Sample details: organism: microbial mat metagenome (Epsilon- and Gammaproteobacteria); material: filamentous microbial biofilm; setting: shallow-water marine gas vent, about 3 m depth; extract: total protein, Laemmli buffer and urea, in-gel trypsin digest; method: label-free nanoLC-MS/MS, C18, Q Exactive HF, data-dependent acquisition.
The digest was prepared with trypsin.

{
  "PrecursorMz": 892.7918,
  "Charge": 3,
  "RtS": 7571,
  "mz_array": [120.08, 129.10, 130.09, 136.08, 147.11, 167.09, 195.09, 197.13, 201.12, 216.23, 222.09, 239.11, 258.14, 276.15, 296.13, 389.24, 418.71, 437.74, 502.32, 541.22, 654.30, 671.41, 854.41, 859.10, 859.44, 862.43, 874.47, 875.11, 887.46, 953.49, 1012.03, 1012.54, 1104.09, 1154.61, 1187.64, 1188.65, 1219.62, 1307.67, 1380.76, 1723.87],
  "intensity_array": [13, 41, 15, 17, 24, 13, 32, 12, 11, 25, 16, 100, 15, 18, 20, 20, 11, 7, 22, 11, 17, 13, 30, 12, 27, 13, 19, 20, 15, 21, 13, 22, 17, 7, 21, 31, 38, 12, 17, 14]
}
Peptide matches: {"THGMNITVVTSTENDKEAFVLLEK": 0.90}
Theoretical neutral mass: 2675.3476 Da | Share of listed intensity explained: 70% | Cleavages seen: 11 of 23 | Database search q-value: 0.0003 | Stretches of unproven order: M4-N5, T7-V8, T10-V20
Marked peaks:
- 239.11: b2
- 129.10: y1-H2O
- 1219.62: y22^2
- 195.09: internal HG
- 854.41: b8
- 859.44: y23^3 iso1
- 147.11: y1
- 502.32: y4
- 1012.54: y18^2 iso1
- 953.49: b9
- 389.24: y3
- 296.13: b3
- 276.15: y2
- 654.30: b6
- 258.14: y2-H2O
- 130.09: y1-NH3
- 1723.87: y15
- 120.08: Imm-F
- 1012.03: y18^2
- 167.09: internal HG-CO
- 862.43: y15^2
- 859.10: y23^3
- 201.12: internal TV
- 541.22: b5
- 418.71: b8-H2O^2